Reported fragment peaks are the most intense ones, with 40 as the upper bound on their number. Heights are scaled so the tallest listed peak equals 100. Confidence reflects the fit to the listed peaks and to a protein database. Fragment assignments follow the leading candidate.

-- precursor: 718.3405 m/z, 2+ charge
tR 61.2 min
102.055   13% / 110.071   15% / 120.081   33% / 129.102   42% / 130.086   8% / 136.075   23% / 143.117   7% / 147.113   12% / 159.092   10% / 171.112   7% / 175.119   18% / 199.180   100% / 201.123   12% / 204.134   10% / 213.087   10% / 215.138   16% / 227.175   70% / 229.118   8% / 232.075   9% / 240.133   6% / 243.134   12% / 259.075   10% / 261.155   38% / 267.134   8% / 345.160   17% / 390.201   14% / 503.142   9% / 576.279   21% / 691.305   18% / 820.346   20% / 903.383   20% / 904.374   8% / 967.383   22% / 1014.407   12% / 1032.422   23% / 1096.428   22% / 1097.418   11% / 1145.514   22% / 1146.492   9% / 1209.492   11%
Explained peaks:
102.055	immonium E
129.102	y1-H2O
130.086	y1-NH3
147.113	y1
159.092	immonium W
199.180	a2
204.134	y2
215.138	int IE-CO
227.175	b2
243.134	int IE
261.155	y3
390.201	y4
576.279	y5
691.305	y6
820.346	y7
903.383	y8-CH4SO
967.383	y8
1032.422	y9-CH4SO
1096.428	y9
1145.514	y10-CH4SO
Peptide call: LLIEM[+15.9949]EDWEGGK 99%
Modified residues: oxidation on M5; Formula: C63H98N14O22S; Error: -2.5 ppm; Intensity explained: 68%; Cleavages seen: 10 of 11; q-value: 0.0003; Measured neutral mass: 1434.666 Da

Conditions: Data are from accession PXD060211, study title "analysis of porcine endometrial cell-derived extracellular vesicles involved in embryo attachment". The biological source of the sample is Sus scrofa domesticus. The sample: strain: primary endometrial cells; material: extracellular vesicles from cell culture medium; medium: DMEM without fetal bovine serum. The digesting enzyme was trypsin. Measurements were performed with Q Exactive as the instrument.